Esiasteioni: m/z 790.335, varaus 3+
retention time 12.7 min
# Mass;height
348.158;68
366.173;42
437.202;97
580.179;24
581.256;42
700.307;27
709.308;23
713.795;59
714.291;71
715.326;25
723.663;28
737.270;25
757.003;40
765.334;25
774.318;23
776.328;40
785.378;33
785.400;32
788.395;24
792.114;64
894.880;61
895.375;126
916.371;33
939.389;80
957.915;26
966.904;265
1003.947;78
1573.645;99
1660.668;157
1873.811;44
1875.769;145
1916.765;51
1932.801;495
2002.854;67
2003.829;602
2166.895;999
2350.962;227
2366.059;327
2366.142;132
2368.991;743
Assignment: TTYAGSQSFGSSSC(+57.02)H(+57.02)SQGYGSR
Probability: 0.30
Observed mass: 2367.983 Da
Annotated peaks: b3-H2O (348.158), b4 (437.202), b6 (581.256), b7 (709.308), y13^2+ (713.795), y13^2+ iso1 (714.291), y16^2+ (894.880), y16^2+ iso1 (895.375), y18^2+ (966.904), y14 (1573.645), y15 (1660.668), y17 (1875.769), y18 (1932.801), y19 (2003.829), y20 (2166.895), precursor (2368.991)

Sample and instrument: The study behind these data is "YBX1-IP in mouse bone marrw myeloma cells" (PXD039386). This sample is of Mus musculus origin. Sample details: material: bone marrow myeloma cells; treatment: immunoprecipitation with anti-YBX1 antibody; extract: YBX1 immunoprecipitate, in-gel trypsin digest. Enzymatic digestion was performed using trypsin. MS2 spectra: CID, acquired on Q Exactive HF.